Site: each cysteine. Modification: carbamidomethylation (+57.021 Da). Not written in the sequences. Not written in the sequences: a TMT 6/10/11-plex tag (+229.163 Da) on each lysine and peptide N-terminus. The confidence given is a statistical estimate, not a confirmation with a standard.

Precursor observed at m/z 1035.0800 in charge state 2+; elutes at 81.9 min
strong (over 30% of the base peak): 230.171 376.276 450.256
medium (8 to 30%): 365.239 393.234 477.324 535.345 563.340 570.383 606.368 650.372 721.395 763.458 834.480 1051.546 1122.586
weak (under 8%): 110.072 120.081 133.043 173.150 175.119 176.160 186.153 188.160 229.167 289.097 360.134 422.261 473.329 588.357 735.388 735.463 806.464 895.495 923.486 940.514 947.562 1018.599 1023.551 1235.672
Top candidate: YGISLCQAILDETK [near certain]
Modified residues: only the fixed ones
Elemental formula: C86[13C]8H155N19[15N]2O28S
Theoretical neutral mass: 2068.1280 Da
Precursor error: +8.4 ppm
Intensity explained: 86%
Bond coverage: 13 of 13
Source protein: Annexin A1 (Anxa1, P10107)
Residues: 319-332
Order taken from the database: none
Peak annotations: 376.276 (y1) | 477.324 (y2) | 606.368 (y3) | 721.395 (y4) | 834.480 (y5) | 947.562 (y6) | 1018.599 (y7) | 393.234 (b1) | 450.256 (b2) | 563.340 (b3) | 650.372 (b4) | 763.458 (b5) | 923.486 (b6) | 1051.546 (b7) | 1122.586 (b8) | 1235.672 (b9) | 588.357 (y3-H2O) | 365.239 (a1) | 422.261 (a2) | 535.345 (a3) | 735.463 (a5) | 895.495 (a6) | 1023.551 (a7) | 289.097 (internal-CQ) | 360.134 (internal-CQA) | 133.043 (immonium C(cam)) | 230.171 (intact tag)

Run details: Origin (species): Mus musculus. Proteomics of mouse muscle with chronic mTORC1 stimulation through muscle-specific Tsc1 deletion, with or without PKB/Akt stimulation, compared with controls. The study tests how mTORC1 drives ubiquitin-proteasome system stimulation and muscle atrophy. Experimental condition: material: skeletal muscle. Enzymatic digestion was performed using trypsin. Acquired on Q Exactive HF.